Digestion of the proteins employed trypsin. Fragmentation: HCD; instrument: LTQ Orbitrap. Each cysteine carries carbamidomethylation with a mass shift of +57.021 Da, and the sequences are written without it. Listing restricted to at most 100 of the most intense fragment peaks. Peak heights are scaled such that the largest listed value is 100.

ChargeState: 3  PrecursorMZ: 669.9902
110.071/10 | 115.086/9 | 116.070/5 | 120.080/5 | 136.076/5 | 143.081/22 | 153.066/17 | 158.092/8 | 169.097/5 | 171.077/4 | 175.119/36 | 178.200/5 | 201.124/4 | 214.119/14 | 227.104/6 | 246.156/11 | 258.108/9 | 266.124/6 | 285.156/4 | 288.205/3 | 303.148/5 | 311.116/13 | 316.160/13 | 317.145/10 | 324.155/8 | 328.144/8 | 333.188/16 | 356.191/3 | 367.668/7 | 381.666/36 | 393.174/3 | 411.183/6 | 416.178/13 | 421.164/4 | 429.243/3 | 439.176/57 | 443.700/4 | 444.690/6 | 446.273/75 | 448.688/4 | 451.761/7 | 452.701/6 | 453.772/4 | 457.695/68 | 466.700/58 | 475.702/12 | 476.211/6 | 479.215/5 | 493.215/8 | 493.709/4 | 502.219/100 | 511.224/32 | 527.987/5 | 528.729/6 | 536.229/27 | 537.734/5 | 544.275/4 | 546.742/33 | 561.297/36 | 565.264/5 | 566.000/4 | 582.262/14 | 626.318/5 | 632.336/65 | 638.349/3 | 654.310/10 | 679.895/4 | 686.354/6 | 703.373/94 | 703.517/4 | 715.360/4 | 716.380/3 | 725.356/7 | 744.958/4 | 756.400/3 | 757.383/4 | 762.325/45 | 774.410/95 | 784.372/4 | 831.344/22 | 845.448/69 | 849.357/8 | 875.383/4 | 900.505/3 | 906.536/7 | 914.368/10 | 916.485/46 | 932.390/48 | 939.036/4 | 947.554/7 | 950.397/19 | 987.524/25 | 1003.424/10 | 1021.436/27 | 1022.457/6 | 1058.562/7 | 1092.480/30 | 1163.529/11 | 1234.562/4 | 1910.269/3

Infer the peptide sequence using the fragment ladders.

The precursor ion (m/z 669.9902, charge 3+) has a neutral mass of 2006.949 Da.

y series, read from the C-terminus, beginning at water plus a proton (19.018):
y1 175.119: +156.101 = R
y2 246.156: +71.037 = A
y3 333.188: +87.032 = S
y4 446.273: +113.085 = L/I
y5 561.297: +115.024 = D
y6 632.336: +71.039 = A
y7 703.373: +71.037 = A
y8 774.410: +71.037 = A
y9 845.448: +71.038 = A
y10 916.485: +71.037 = A
y11 987.524: +71.039 = A
y12 1058.562: +71.038 = A
From the last y ion up to MH+: 949.39 = an unresolved gap

Series: b; read from: N-terminus; start: a proton (1.007):
b2 311.116: +310.109 = a gap, perhaps M(+15.99) + Y
b3 439.176: +128.060 = Q
b4 536.229: +97.053 = P
b6 762.325: +226.096 = a gap, perhaps E + P
b7 849.357: +87.032 = S
b8 950.397: +101.040 = T
b9 1021.436: +71.039 = A
b10 1092.480: +71.044 = A
b12 1234.562: +142.082 = perhaps A + A

The steps fix (310.109 Da)QP(226.096 Da)STAAAAAAADLSAR, where a mass stands for residues that they leave open. L is written for L/I.

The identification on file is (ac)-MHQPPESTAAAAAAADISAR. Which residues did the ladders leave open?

(ac)-MH weighs 310.110, for the gap of 310.109.
PE weighs 226.095, for the gap of 226.096.
The peptide's calculated mass is 2006.948 Da.

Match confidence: high
Fragment ions:
y1 175.119
y2 246.156
y3 333.188
y4 446.273
y5 561.297
y6 632.336
y7 703.373
y8 774.410
y9 845.448
y10 916.485
y11 987.524
y12 1058.562
b2 311.116
b3 439.176
b4 536.229
b5^2+ 317.145
b6 762.325
b6^2+ 381.666
b7 849.357
b8 950.397
b8^2+ 475.702
b9 1021.436
b9^2+ 511.224
b10 1092.480
b10^2+ 546.742
b11^2+ 582.262
b12 1234.562
y1-17 158.092
y3-17 316.160
y4-17 429.243
y5-17 544.275
y7-17 686.354
y8-18 756.400
y8-17 757.383
b3-18 421.164
b7-18 831.344
b7-18^2+ 416.178
b8-18 932.390
b8-18^2+ 466.700
b9-18 1003.424
b9-18^2+ 502.219
b10-18^2+ 537.734
a3 411.183
internal AA-28 115.086
internal AA 143.081
internal IS 201.124
internal AAA 214.119
internal PE 227.104
internal AAD 258.108
internal HQ 266.124
internal AAAA 285.156
internal PPE 324.155
Imm-H 110.071